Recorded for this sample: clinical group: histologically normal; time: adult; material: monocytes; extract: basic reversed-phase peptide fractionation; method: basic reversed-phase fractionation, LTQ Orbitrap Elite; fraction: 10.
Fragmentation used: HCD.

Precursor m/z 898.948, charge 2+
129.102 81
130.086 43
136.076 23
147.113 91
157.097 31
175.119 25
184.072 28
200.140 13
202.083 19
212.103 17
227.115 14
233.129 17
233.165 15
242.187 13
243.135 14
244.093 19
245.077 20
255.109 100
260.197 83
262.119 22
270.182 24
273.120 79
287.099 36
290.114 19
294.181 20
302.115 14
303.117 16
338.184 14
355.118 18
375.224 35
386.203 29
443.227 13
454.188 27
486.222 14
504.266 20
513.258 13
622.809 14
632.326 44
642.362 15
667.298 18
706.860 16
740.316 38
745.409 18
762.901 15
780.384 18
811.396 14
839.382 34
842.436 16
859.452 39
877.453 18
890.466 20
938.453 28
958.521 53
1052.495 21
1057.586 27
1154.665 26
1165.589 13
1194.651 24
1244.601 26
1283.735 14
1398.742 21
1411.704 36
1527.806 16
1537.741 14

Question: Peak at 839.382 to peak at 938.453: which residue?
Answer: The spacing comes out at 99.071. That corresponds to valine (V), residue mass 99.068.

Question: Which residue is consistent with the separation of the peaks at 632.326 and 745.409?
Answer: Spacing 113.083 -> leucine or isoleucine (L/I), residue mass 113.084.

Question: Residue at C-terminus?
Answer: K, lysine.

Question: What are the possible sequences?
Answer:
1. [+43.0058]-ASAIGC[+57.0215]HVVNIGAEDLK | 99%

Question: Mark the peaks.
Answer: 129.10: y1-H2O | 130.09: y1-NH3 | 147.11: y1 | 184.07: b2-H2O | 202.08: b2 | 242.19: y2-H2O | 245.08: ED internal | 255.11: b3-H2O | 260.20: y2 | 273.12: b3 | 355.12: GC[+57.0215]H internal | 375.22: y3 | 386.20: b4 | 443.23: b5 | 454.19: GC[+57.0215]HV internal | 504.27: y4 | 632.33: y6 | 740.32: b7 | 745.41: y7 | 762.90: y14(2+) | 839.38: b8 | 859.45: y8 | 938.45: b9 | 958.52: y9 | 1052.50: b10 | 1057.59: y10 | 1165.59: b11 | 1194.65: y11 | 1411.70: y13

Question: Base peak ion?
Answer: At m/z 255.109 the ion is b3-H2O, which denotes the first 3 residues (ASA), charge 1+ after loss of water.

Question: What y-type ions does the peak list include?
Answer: y1, y2, y3, y4, y6, y7, y8, y9, y10, y11, y13 and y14.

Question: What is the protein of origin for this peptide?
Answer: Plastin-2 (LCP1, P13796), residues 201 to 217.